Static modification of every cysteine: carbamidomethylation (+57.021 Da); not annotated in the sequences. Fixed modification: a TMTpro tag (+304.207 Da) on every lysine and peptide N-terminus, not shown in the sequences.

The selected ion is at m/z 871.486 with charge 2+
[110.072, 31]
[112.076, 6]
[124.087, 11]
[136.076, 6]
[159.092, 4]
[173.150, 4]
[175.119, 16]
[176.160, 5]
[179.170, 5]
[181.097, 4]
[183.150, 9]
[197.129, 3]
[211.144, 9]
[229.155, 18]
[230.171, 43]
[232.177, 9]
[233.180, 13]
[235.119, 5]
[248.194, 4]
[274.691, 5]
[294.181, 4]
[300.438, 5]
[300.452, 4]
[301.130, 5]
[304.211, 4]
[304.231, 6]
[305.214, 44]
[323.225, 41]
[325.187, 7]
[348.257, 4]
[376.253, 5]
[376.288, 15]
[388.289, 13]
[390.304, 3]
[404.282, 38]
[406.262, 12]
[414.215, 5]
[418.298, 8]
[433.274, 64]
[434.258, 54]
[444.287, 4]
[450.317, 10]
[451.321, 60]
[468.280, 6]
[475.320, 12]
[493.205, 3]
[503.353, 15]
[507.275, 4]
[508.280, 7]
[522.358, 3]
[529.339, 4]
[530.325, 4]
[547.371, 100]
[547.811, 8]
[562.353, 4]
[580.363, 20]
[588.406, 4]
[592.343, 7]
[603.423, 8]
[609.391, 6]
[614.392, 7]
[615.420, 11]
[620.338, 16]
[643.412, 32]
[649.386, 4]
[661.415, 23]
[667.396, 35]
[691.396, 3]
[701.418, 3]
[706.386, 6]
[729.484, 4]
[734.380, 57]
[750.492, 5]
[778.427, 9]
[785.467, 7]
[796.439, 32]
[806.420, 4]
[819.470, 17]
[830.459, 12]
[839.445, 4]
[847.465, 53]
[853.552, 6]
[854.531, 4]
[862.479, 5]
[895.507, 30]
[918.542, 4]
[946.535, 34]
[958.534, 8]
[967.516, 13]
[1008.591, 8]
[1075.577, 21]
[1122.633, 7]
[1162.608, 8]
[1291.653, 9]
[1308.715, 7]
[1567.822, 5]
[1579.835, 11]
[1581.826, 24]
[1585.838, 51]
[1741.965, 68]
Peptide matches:
#1 EWNIVESEK, almost certain
Modifications: only the fixed ones
Molecular formula: C66[13C]14H126N14[15N]4O24
Cleavages seen: 8 of 8
Source protein: RNA polymerase-associated protein RTF1 homolog (RTF1, Q92541)
Position in protein: 569-577
Taxon: Homo sapiens
Residues whose order the peaks leave open: none
Peak assignments: 1741.965 [p]; 451.321 [y1]; 734.380 [b3]; 434.258 [b1]; 847.465 [b4]; 305.214 [cleaved tag]; 667.396 [y3]; 946.535 [b5]; 796.439 [y4]; 895.507 [y5]; 1075.577 [b6]; 580.363 [y2]; 819.470 [a4]; 620.338 [b2]; 406.262 [a1]; 1291.653 [b8]; 778.427 [y4-H2O]; 1008.591 [y6]; 1162.608 [b7]; 1308.715 [y8]; 1122.633 [y7]; 592.343 [a2]; 706.386 [a3]; 862.479 [p-H2O++]; 414.215 [internal WNI]; 918.542 [a5]; 562.353 [y2-H2O]; 159.092 [imm(W)]; 649.386 [y3-H2O]

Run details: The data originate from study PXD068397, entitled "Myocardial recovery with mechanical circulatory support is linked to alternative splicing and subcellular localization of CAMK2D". Derived from Homo sapiens. Proteolysis: trypsin. Spectra were acquired on Q Exactive HF-X. Fragments with a clear isotope pattern were recalculated as singly charged ions.